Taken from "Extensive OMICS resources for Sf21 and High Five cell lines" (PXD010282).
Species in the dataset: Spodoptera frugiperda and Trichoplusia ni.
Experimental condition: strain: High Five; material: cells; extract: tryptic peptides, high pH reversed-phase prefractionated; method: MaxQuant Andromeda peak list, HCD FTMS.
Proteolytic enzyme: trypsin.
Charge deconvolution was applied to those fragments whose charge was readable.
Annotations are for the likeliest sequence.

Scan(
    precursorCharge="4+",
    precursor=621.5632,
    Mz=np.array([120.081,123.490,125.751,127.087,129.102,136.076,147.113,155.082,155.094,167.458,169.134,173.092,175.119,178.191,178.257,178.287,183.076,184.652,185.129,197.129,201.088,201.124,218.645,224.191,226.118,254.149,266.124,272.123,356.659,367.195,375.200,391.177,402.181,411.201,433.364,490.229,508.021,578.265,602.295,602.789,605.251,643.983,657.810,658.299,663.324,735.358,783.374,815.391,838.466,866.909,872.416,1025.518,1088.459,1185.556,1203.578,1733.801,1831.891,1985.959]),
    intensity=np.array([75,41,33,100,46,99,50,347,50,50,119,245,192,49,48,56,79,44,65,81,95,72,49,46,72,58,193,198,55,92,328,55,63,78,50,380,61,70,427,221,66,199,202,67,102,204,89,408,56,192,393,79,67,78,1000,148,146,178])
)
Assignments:
- y11, 1203.578
- y11^2+, 602.295
- y7, 815.391
- y8, 872.416
- y4, 490.229
- int. GP, 155.082
- y3, 375.200
- a2, 173.092
- y12-17^2+, 657.810
- b3, 272.123
- int. HQ, 266.124
- y15^2+, 866.909
- y1, 175.119
- y18, 1985.959
- y16, 1831.891
- int. PV-28, 169.134
- int. GP-28, 127.087
- imm. Y, 136.076
- b2, 201.088
- b4-18, 367.195
- int. PV, 197.129
- b2-18, 183.076
- y11-18, 1185.556
- int. VT, 201.124
- int. QP, 226.118
- y15^3+, 578.265
- y5, 605.251
- int. AL, 185.129
- int. TYH, 402.181
- int. GPV, 254.149
Peptide candidates:
* EAALLGPVTYHQPPHGPLDN[+0.9840]AER	99%
Mass error: -0.2 ppm
Share of listed intensity explained: 74%
Backbone bonds with an ion: 12 of 22
Protein match: Protein hu-li tai shao isoform X1 (LOC113496708, A0A7E5VTZ6)
Observed mass: 2482.224 Da
Order not fixed by the main ion series: E1-A2, G6-P7, T9-Q12, P13-H15, P17-L18, A21-E22